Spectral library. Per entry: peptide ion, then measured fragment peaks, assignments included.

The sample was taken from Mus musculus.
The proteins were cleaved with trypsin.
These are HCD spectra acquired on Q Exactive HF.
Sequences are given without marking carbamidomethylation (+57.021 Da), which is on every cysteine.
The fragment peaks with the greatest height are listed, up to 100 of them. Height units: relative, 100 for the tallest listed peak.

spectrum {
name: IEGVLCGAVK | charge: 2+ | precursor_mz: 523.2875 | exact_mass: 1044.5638
120.081/100% 125.715/3% 127.086/5% 129.102/58%(y(1)-H2O) 130.065/6%
130.086/23%(y(1)-NH3) 132.080/4% 133.060/11% 136.076/43% 141.102/12%
143.117/5% 147.113/30%(y(1)) 155.081/5% 155.117/12% 156.077/4%
157.133/7% 158.092/5% 159.077/5% 159.091/39% 166.389/3%
167.054/4% 169.097/7% 169.132/4% 170.059/4% 173.128/5%
175.119/30% 185.129/3% 185.164/14% 187.086/4% 197.128/4%
199.179/17% 201.123/3% 203.120/6% 212.102/4% 213.159/5%
215.139/35%(a(2)) 226.117/6% 227.174/4% 231.114/4% 233.128/4%
233.164/11% 243.133/19%(b(2)) 244.052/3% 244.166/5% 258.144/5%
261.157/4% 288.200/3% 300.154/5%(b(3)) 301.062/3% 302.115/6%
304.958/6% 304.991/3% 314.170/5% 338.339/3% 374.235/4%(y(4))
381.681/3% 464.264/5% 483.215/3% 502.268/6% 505.269/5%
534.271/6%(y(5)) 535.789/4% 618.353/6% 632.299/5% 647.352/7%(y(6))
713.431/3% 802.478/4% 803.443/17%(y(8)) 818.379/14% 833.376/4%
932.471/7%(y(9)) 973.494/4% 1040.237/3%
}
Estimated confidence: near certain, 99%

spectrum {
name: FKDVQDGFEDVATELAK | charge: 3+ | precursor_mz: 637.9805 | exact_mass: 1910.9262
120.081/100%(imm F) 129.102/31%(y(1)-H2O) 130.065/4% 130.086/11%(y(1)-NH3) 132.081/3%
136.075/16% 147.112/13%(y(1)) 155.081/3%(int(AT-H2O)) 159.091/13% 173.090/3%(int(AT))
173.128/4% 175.119/10% 177.102/14%(int(GF-CO)) 183.113/2% 187.070/3%
187.107/9% 197.128/3% 199.180/3% 200.139/2%(y(2)-H2O) 201.123/10%(y(2)-NH3)
204.135/2% 205.096/17%(int(GF)) 215.137/3% 217.081/3% 218.150/5%(y(2))
219.150/3% 223.504/8% 226.154/3% 227.062/2% 229.118/11%
233.163/3% 241.118/3% 241.825/2% 244.091/3%(int(QD)) 247.142/4%
249.121/3%(int(FE-CO)) 262.118/9% 276.171/3%(b(2)) 277.119/3%(int(FE)) 279.149/3%
286.140/2%(int(DVA)) 303.170/2% 304.165/2% 304.970/3% 307.144/10%
313.187/2% 316.127/4%(int(GFE-H2O)) 331.233/4%(y(3)) 334.141/2%(int(GFE)) 343.159/2%(int(DVQ))
345.153/2% 346.137/3% 361.190/3% 371.187/2% 372.260/3%
373.147/15% 381.192/5% 443.260/3% 445.211/4% 460.273/3%(y(4))
469.312/10% 492.220/5% 508.264/2% 510.235/9% 540.316/3%
561.320/14%(y(5)) 610.312/2% 618.329/3%(b(5)) 632.361/28%(y(6)) 715.362/3%
731.429/4%(y(7)) 790.370/3%(b(7)) 846.452/12%(y(8)) 871.431/3% 975.505/3%(y(9))
1181.485/3% 1501.943/2%
}
Estimated confidence: near certain, 99%

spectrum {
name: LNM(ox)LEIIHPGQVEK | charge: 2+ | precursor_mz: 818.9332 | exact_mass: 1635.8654
120.081/39% 129.102/58%(y(1)-H2O) 130.086/16%(y(1)-NH3) 136.075/72% 147.112/29%(y(1))
152.771/9% 163.312/8% 175.119/17% 177.101/8% 201.124/14%
205.096/19% 207.112/53% 228.133/39%(b(2)) 228.156/8% 235.106/15%
257.831/10% 258.144/12%(y(2)-H2O) 259.073/9% 261.125/10% 262.085/9%
274.117/35% 275.207/12% 283.141/8%(int(PGQ)) 287.388/9% 292.128/42%
304.981/36% 314.207/10% 375.168/34%(b(3)) 382.207/11%(int(PGQV)) 387.201/17%
405.212/11% 617.302/7%(b(5)) 619.278/15% 657.352/100%(y(6)) 730.389/16%(b(6))
794.409/11%(y(7)) 882.296/9% 907.486/10%(y(8)) 946.431/19% 1020.590/9%(y(9))
1031.581/10% 1118.600/37% 1120.598/9% 1149.626/17%(y(10)) 1184.251/10%
1231.695/25% 1262.701/30%(y(11))
}
Estimated confidence: near certain, 99%

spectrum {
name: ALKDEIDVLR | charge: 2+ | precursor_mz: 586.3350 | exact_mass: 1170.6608
120.081/41% 129.066/4% 129.102/100% 130.050/2% 130.086/6%
136.075/15% 145.096/7% 147.112/7% 148.060/3% 149.074/2%
154.098/2% 155.081/3% 155.117/3% 157.133/32%(a(2)) 158.090/4%(y(1)-NH3)
169.133/3% 172.107/2% 173.092/6% 173.128/2% 175.118/36%(y(1))
182.092/3% 183.112/3% 183.149/4% 185.092/2% 185.128/8%(b(2))
185.165/2% 187.107/2% 187.143/2% 197.127/4% 199.108/3%
200.102/3% 201.086/2% 201.122/6% 203.102/2% 203.121/3%
209.091/2% 213.086/3% 215.138/14% 219.148/26% 221.937/3%
226.117/5% 227.103/2% 229.117/4% 232.140/2% 233.127/5%
235.144/2% 240.134/2% 241.081/1% 242.185/5% 243.132/4%
244.130/5% 244.165/2% 245.076/4% 245.128/1% 247.145/7%
258.144/3% 259.090/2% 260.105/3% 260.196/2% 262.150/3%
271.176/4%(y(2)-NH3) 272.122/2% 288.201/6%(y(2)) 290.144/2% 357.213/2%(int(LKD))
358.159/2%(int(DEI)) 373.174/2% 387.270/24%(y(3)) 409.217/3% 428.247/5%(b(4))
473.190/3% 485.270/3%(y(4)-NH3) 485.762/5%(y(8)-NH3++) 494.275/21%(y(8)++) 502.297/12%(y(4))
538.258/5% 550.818/2%(y(9)++) 566.255/2% 572.257/2% 577.810/2%
615.381/17%(y(5)) 632.335/3% 667.302/13% 669.403/3% 726.413/2%(y(6)-H2O)
744.423/28%(y(6)) 747.364/5% 777.347/2% 778.336/5% 795.359/9%
831.368/4% 842.435/3% 859.448/72%(y(7)) 869.434/3% 913.538/1%
926.400/24% 973.525/3% 987.542/27%(y(8)) 1025.477/3% 1073.561/2%
}
Estimated confidence: near certain, 99%

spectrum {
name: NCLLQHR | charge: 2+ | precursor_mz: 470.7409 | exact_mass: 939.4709
120.080/21% 128.070/4% 129.102/100% 130.086/35% 132.076/38%
136.075/15% 136.086/5% 141.102/12% 143.117/5% 147.112/36%
155.092/15% 155.117/4% 157.109/5%(y(1)-H2O) 157.133/20% 158.092/19%(y(1)-NH3)
169.097/4% 171.148/6% 173.128/5% 175.118/84%(y(1)) 183.112/6%
183.148/48% 184.071/4% 185.128/6% 185.164/69% 197.128/5%
201.122/4% 207.124/5% 209.092/4% 209.138/4% 211.143/24%
212.101/4% 213.034/5% 213.158/27% 215.139/6% 216.098/4%
216.135/4% 218.149/5% 221.101/5% 223.550/6% 225.096/17%
225.159/14% 226.117/16% 237.122/17% 240.133/19% 242.148/6%
243.143/21% 244.127/5% 244.164/20% 246.128/6% 247.085/4%(a(2))
252.144/5% 253.153/4% 258.144/8% 260.195/14% 261.153/4%
268.129/5% 275.079/21%(b(2)) 280.130/5% 288.030/36% 290.027/4%
295.149/4%(y(2)-NH3) 297.155/4% 301.189/6% 304.976/4% 310.096/5%
312.175/18%(y(2)) 316.024/18% 337.150/6% 339.202/7% 353.215/5%
357.219/7% 373.204/4% 383.169/4% 387.269/29% 388.164/5%(b(3))
399.220/5% 440.235/25%(y(3)) 442.311/45% 462.757/5% 474.267/5%
536.296/4%(y(4)-NH3) 553.318/44%(y(4)) 563.304/6% 575.251/39% 592.278/18%
593.295/5% 597.341/4% 611.342/5% 615.342/17% 625.382/11%
649.370/4%(y(5)-NH3) 666.402/28%(y(5)) 697.355/8% 698.393/5% 728.432/31%
729.339/21% 758.413/6% 827.487/6% 829.455/5% 836.418/7%
}
Estimated confidence: near certain, 99%